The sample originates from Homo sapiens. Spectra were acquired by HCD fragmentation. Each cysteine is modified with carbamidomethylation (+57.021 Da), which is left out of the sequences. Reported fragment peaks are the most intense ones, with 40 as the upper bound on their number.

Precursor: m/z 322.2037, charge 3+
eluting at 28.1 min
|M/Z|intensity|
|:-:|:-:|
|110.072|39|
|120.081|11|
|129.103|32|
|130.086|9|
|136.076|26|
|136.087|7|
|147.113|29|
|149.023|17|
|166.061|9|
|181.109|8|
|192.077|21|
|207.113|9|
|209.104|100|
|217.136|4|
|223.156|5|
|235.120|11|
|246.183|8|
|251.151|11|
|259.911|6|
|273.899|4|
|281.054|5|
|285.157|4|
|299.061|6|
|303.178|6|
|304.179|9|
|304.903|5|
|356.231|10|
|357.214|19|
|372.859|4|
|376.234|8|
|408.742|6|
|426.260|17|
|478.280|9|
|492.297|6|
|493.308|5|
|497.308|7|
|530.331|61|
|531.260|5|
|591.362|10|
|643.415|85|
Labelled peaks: y1 +K at 147.113, y2 +V at 246.183, y5 +GVQ at 530.331, y6 +L at 643.415, y8(2+) +AH at 426.260, b5 at 492.297, b6 +V at 591.362, y1-H2O at 129.103, y1-NH3 at 130.086, y3-H2O at 356.231, y3-NH3 at 357.214, b3-H2O at 304.179, internal AH-CO at 181.109, internal AH at 209.104, internal HL-CO at 223.156, internal HL at 251.151, internal GVQ at 285.157, immonium H at 110.072
Peptide: LAHLGVQVK (confidence 90%)
Modifications: none | Theoretical neutral mass: 963.5866 Da | Matched intensity: 71% | Measured neutral mass: 963.589 Da | Residues whose order the peaks leave open: A2-H3